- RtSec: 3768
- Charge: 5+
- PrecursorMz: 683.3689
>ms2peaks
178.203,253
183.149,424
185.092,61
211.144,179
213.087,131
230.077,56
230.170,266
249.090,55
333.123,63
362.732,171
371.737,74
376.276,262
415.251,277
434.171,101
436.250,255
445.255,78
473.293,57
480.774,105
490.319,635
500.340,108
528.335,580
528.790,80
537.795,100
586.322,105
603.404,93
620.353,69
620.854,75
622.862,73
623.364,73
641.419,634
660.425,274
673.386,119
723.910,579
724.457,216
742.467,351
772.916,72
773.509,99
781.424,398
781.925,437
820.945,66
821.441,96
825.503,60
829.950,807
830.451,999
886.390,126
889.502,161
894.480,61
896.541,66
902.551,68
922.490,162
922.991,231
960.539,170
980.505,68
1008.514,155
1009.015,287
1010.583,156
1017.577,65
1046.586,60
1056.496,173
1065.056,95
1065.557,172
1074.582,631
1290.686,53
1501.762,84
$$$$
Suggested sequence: [TMT6plex]-GQILTM[Oxidation]ANPIIGN[Deamidated]GGAPDTTARDELGLNK[TMT6plex], probability 0.95
Monoisotopic mass: 3411.8074 Da; Error: +0.2 ppm; Matched intensity: 85%; Protein: Carbamoyl-phosphate synthase [ammonia], mitochondrial (Cps1, Q8C196); Organism: Mus musculus; Neutral mass: 3411.808 Da
Annotated peaks: 183.149 internal PI-CO | 185.092 internal PD-CO | 211.144 internal PI | 213.087 internal PD | 230.077 internal GN[Deamidated]G | 230.170 tag ion | 249.090 internal TM[Oxidation] | 333.123 internal M[Oxidation]AN | 376.276 y1 | 415.251 b2 | 434.171 internal TM[Oxidation]AN | 473.293 y2-NH3 | 490.319 y2 | 500.340 a3 | 528.335 b3 | 603.404 y3 | 622.862 y9^2 | 623.364 y9^2 isotope | 641.419 b4 | 660.425 y4 | 673.386 y10^2 | 723.910 y11^2 | 724.457 b5-H2O | 742.467 b5 | 772.916 y12-NH3^2 | 773.509 y5 | 781.424 y12^2 | 781.925 y12^2 isotope | 820.945 y13-H2O^2 | 821.441 y13-NH3^2 | 825.503 b6-CH4SO | 829.950 y13^2 | 830.451 y13^2 isotope | 889.502 b6 | 896.541 b7-CH4SO | 902.551 y6 | 922.490 y16^2 | 922.991 y16^2 isotope | 960.539 b7 | 1008.514 y18^2 | 1009.015 y18^2 isotope | 1010.583 b8-CH4SO | 1017.577 y7 | 1046.586 a8 | 1065.056 y19^2 | 1065.557 y19^2 isotope | 1074.582 b8

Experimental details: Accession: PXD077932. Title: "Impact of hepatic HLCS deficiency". The sample was obtained from Mus musculus. Sample details: run type: fraction series; material: liver; genotype: Hlcs floxed; time: 24 h fasted; tmt mix: eGFP-injected control and iCre-injected Hlcs liver knockout; fraction: 5. Protein cleavage by trypsin. Mass spectrometer: Orbitrap Fusion Lumos. Fragmentation method: HCD.